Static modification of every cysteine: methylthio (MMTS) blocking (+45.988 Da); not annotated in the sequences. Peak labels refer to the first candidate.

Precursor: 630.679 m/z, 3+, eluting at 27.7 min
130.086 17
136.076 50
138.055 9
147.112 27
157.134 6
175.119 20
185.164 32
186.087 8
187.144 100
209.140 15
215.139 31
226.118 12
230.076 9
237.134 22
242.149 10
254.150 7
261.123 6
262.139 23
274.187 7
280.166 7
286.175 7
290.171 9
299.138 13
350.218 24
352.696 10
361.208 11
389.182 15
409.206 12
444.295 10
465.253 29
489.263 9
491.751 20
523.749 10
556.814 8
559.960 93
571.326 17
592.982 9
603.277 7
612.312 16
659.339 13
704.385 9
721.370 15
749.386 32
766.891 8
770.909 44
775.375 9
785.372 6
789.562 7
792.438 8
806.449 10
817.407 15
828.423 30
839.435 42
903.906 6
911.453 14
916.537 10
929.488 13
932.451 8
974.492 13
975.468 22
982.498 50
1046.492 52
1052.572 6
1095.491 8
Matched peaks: 147.112 (y1 +K) | 262.139 (y2 +D) | 361.208 (y3 +V) | 489.263 (y4 +Q) | 749.386 (y6 +PY) | 974.492 (y8 +PQ) | 721.370 (y12²⁺) | 770.909 (y13²⁺ +V) | 839.435 (y14²⁺ +H) | 559.960 (y14³⁺) | 592.982 (y15³⁺ +V) | 350.218 (b3 +IVH) | 916.537 (b8) | 571.326 (b10²⁺ +PQ) | 130.086 (y1-NH3) | 185.164 (a2) | 389.182 (internal QPY) | 603.277 (internal PYQVD) | 136.076 (imm Y)
Peptide call: IVHVDRPVPQPYQVDK
Estimated confidence: 99%
Modified residues: none; Monoisotopic mass: 1889.0159 Da; Explained intensity: 41%; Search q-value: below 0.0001; Protein: Titin-like (LOC103505019, A0A1S4E664); Protein's organism: Diaphorina citri; Residues whose order the peaks leave open: D5-V8, P9-Q10, P11-Y12

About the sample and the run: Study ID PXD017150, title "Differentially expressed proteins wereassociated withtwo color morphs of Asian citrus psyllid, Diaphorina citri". The sample was obtained from Diaphorina citri. The proteins were cleaved with trypsin. MS used: Q Exactive.